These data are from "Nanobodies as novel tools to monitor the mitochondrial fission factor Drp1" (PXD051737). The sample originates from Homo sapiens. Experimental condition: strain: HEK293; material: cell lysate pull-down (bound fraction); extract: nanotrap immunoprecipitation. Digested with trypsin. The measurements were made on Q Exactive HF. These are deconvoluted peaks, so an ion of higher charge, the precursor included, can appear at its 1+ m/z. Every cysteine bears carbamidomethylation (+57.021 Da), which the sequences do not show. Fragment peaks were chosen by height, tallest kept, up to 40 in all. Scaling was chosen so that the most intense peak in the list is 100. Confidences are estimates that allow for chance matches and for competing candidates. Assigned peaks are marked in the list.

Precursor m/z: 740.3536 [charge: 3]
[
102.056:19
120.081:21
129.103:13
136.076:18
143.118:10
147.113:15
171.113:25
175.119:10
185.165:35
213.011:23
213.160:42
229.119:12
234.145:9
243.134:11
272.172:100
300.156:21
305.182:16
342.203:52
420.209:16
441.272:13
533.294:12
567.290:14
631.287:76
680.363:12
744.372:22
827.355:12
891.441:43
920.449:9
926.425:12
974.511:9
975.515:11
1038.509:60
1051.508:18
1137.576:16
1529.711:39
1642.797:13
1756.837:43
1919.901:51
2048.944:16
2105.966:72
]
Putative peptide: no confident match
Precursor neutral mass: 2218.039 Da